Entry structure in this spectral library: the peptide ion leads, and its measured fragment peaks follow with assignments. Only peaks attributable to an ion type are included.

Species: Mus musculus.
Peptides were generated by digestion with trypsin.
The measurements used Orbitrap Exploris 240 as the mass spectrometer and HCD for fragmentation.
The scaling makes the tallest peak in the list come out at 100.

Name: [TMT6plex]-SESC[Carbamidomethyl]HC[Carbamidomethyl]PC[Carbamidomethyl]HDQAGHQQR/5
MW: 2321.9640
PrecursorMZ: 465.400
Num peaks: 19
110.071 100 Imm-H
133.043 13 Imm-C(cam)
175.119 19 y(1)
286.151 5 y(2)-NH3
298.098 6 internal C[Carbamidomethyl]H
415.686 5 b(5)^2+
431.237 18 y(3)
445.200 5 y(11)^3+
446.245 7 b(2)
495.702 9 b(6)^2+
500.528 9 b(10)^3+
533.277 8 b(3)
538.754 6 y(9)^2+
624.242 7 b(8)^2+
625.317 8 y(5)
665.312 8 a(4)
693.310 18 b(4)
696.354 6 y(6)
830.367 5 b(5)
Est. probability: 99%